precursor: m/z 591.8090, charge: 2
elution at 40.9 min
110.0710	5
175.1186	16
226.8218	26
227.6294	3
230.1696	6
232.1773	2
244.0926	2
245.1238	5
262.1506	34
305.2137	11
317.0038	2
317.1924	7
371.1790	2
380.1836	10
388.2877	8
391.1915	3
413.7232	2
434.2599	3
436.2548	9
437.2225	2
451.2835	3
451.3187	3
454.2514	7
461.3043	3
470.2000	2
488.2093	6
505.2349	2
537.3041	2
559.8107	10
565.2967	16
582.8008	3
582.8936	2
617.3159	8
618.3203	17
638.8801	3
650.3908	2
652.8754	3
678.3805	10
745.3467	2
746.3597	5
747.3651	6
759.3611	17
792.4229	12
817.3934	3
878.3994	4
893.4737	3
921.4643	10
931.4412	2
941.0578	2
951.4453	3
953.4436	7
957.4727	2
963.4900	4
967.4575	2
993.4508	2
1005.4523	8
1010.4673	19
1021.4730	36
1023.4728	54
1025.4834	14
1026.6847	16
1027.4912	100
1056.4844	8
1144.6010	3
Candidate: [TMTpro]-MEINESR, 0.99
Mass error: -0.1 ppm; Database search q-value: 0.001; Measured neutral mass: 1181.603 Da; Residues whose order the peaks leave open: none
Fragment annotation: 262.1506: y(2) | 618.3203: y(5) | 565.2967: b(2) | 175.1186: y(1) | 792.4229: b(4) | 305.2137: cleaved tag | 678.3805: b(3) | 921.4643: b(5) | 436.2548: b(1) | 488.2093: y(4)-NH3 | 747.3651: y(6) | 245.1238: y(2)-NH3 | 582.8008: prec-H2O^2 | 893.4737: a(5) | 391.1915: y(3) | 537.3041: a(2) | 505.2349: y(4) | 650.3908: a(3)

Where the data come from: The digesting enzyme was trypsin. The data come from Orbitrap Fusion Lumos.